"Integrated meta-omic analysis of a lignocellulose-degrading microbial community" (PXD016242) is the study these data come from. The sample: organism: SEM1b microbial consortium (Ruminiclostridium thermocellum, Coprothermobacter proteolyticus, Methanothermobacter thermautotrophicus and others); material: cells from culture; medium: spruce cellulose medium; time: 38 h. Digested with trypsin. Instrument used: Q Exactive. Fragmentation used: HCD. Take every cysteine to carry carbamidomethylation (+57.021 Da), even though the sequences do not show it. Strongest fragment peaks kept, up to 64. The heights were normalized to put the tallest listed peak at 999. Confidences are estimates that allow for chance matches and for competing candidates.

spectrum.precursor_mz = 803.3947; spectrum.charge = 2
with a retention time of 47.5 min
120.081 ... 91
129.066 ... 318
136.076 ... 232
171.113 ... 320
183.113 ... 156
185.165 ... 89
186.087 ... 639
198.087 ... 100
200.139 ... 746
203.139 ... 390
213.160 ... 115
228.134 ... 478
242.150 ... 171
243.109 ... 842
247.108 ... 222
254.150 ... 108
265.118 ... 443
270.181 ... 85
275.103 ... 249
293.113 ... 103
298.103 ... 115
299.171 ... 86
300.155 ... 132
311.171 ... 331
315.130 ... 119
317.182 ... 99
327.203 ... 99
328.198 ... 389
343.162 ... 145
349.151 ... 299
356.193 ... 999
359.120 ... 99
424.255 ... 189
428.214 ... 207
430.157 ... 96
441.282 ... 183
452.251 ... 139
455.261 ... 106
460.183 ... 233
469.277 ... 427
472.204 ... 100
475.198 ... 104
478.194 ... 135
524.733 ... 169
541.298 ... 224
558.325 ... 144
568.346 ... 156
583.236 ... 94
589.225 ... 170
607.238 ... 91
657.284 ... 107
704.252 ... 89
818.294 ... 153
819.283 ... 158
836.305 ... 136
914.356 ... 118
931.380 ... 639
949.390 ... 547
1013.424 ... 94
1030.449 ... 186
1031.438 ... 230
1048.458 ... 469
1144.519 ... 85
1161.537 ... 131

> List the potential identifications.
EYGQEDNLVLGANIA - firm

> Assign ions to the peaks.
| m/z | ion |
|---|---|
| 203.139 | y2 |
| 317.182 | y3 |
| 558.325 | y6 |
| 293.113 | b2 |
| 478.194 | b4 |
| 607.238 | b5 |
| 836.305 | b7 |
| 949.390 | b8 |
| 1048.458 | b9 |
| 1161.537 | b10 |
| 299.171 | y3-18 |
| 300.155 | y3-17 |
| 428.214 | y5-17 |
| 541.298 | y6-17 |
| 275.103 | b2-18 |
| 460.183 | b4-18 |
| 589.225 | b5-18 |
| 704.252 | b6-18 |
| 818.294 | b7-18 |
| 819.283 | b7-17 |
| 931.380 | b8-18 |
| 1030.449 | b9-18 |
| 1031.438 | b9-17 |
| 1144.519 | b10-17 |
| 265.118 | a2 |
| 242.150 | internal LGA |
| 243.109 | internal GAN |
| 270.181 | internal VLG |
| 315.130 | internal GQE |
| 327.203 | internal NLV |
| 343.162 | internal DNL |
| 349.151 | internal YGQ |
| 356.193 | internal LGAN |
| 359.120 | internal EDN |
| 430.157 | internal GQED |
| 472.204 | internal EDNL |
| 136.076 | immonium Y |

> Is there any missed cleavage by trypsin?
No.

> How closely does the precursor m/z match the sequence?
From the calculated m/z, 803.3914, an error of +4.1 ppm follows.

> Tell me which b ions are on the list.
b2, b4, b5, b7, b8, b9 and b10.

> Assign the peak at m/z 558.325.
Ion: y6. m/z: 558.325. Corresponds to the last 6 residues (LGANIA), charge 1+.